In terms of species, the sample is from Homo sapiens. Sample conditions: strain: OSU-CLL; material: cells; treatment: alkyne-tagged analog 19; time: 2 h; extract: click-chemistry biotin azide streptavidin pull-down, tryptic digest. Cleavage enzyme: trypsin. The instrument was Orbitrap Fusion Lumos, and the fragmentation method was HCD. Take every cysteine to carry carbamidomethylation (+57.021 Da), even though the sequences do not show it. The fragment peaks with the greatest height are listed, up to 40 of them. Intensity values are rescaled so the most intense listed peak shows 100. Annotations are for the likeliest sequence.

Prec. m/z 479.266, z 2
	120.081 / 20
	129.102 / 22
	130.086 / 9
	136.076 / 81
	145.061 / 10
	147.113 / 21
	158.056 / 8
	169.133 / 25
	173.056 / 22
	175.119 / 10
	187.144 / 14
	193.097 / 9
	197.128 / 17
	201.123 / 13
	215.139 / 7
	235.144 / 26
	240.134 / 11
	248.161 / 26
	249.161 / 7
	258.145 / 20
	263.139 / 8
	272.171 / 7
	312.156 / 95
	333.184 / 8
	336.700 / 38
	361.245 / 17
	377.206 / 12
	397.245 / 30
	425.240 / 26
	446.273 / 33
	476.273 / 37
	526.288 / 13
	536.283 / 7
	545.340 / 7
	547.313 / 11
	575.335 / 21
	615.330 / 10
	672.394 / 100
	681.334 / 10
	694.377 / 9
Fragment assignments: [(147.113, "y1+ +K"), (248.161, "y2+ +T"), (361.245, "y3+ +I"), (476.273, "y4+ +D"), (575.335, "y5+ +V"), (672.394, "y6+ +P"), (336.700, "y6++"), (173.056, "b2+ +N[+0.9840]G"), (129.102, "y1-H2O+"), (130.086, "y1-NH3+"), (145.061, "a2+"), (258.145, "a3+"), (312.156, "internal PVD"), (425.240, "internal LPVD"), (526.288, "internal PVDIT")]
Sequence: N[+0.9840]GLPVDITK (confidence 98%)
Modified residues: deamidation on N1
Molecular formula: C42H72N10O15
Intensity explained: 54%
Bond coverage: 7 of 8
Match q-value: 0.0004
Protein: Coiled-coil and C2 domain-containing protein 1A (CC2D1A, Q6P1N0)
Species: Homo sapiens
Neutral mass: 956.517 Da
Order not fixed by the main ion series: N1-G2